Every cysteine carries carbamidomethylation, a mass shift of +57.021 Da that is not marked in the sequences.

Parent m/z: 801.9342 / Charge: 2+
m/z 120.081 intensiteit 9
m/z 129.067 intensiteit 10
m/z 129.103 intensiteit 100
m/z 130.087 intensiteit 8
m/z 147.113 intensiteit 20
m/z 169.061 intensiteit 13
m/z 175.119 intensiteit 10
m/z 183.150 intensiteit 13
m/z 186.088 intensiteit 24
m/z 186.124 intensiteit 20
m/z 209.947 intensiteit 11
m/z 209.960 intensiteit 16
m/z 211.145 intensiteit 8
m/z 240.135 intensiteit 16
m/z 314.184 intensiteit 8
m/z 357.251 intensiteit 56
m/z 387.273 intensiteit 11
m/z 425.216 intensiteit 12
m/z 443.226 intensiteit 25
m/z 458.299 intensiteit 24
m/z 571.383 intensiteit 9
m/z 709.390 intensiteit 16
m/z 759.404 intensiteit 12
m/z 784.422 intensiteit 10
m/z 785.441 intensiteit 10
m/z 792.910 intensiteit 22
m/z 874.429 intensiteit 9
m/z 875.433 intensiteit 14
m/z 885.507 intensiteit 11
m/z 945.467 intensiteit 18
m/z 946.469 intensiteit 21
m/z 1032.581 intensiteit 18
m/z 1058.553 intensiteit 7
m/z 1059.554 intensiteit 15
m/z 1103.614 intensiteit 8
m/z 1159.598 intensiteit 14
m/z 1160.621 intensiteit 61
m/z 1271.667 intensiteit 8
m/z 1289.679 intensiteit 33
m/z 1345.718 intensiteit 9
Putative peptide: GQKEGAFNAEITPIK
Confidence: 99%
Formula: C71H115N19O23
Error: +7.8 ppm
Bonds covered: 10 of 14
Protein: HL08109p (Acaa, Q9VL70)
Protein's organism: Drosophila melanogaster
Order not fixed by the main ion series: G1-Q2, N8-E10, P13-I14
Ions assigned: F immonium at 120.081, internal GA at 129.067, y1-H2O+ at 129.103, y1-NH3+ at 130.087, y1+ at 147.113, b2-NH3+ at 169.061, internal PI-CO at 183.150, b2+ at 186.088, internal PI at 211.145, b3+ at 314.184, y3+ at 357.251, b4-H2O+ at 425.216, b4+ at 443.226, y4+ at 458.299, y5+ at 571.383, y13++ at 709.390, y8+ at 885.507, y9+ at 1032.581, y10+ at 1103.614, y12-H2O+ at 1271.667, y12+ at 1289.679
Likely co-fragmented peptide: EQGKTLADAEGDVLR, charge 2, m/z 801.41; its peaks: y1+ at 175.119, y3+ at 387.273, y7+ at 759.404, y8+ at 874.429, y9+ at 945.467, y10+ at 1058.553, y11+ at 1159.598

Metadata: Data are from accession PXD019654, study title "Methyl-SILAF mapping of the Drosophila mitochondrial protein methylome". The sample originates from Drosophila melanogaster. Proteolysis was carried out with trypsin. How were the ions fragmented? By HCD.